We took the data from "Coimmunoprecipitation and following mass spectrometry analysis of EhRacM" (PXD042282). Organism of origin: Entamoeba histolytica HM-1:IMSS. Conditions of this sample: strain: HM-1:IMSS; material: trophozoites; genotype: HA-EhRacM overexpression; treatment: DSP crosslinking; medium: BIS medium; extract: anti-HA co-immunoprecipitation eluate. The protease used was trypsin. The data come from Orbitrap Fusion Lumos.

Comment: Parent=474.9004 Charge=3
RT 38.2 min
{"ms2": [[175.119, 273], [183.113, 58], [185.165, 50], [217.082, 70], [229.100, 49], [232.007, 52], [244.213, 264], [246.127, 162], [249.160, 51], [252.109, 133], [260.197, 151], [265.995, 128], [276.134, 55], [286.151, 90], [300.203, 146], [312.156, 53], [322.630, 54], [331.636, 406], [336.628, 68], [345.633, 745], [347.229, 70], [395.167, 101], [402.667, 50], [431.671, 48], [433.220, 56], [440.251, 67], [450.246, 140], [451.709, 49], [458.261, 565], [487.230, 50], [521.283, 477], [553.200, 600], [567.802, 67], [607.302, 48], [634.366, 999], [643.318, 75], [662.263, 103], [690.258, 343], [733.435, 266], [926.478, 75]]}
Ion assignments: y_1 +R = 175.119, y_3 +FQ = 450.246, y_4 +A = 521.283, y_5 +L = 634.366, y_6 +V = 733.435, y_11²⁺ = 643.318, b_2 +HN = 252.109, b_5 +EGD = 553.200, b_6 +H = 690.258, b_6²⁺ = 345.633, b_7²⁺ +V = 395.167, b_8²⁺ +L = 451.709, b_9²⁺ +A = 487.230, y_2-NH3 = 286.151, y_3-NH3 = 433.220, b_6-H2O²⁺ = 336.628, a_6 = 662.263, internal-FQ = 276.134
Ranked matches:
1. HNEGDHVLAFQR - 0.99
PTMs: none
Chemical formula: C61H91N21O19
Monoisotopic mass: 1421.6800 Da
Precursor error: -0.4 ppm
Matched intensity: 63%
Bond coverage: 8 of 11
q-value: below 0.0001
Order not shown by the fragments: E3-D5, F10-Q11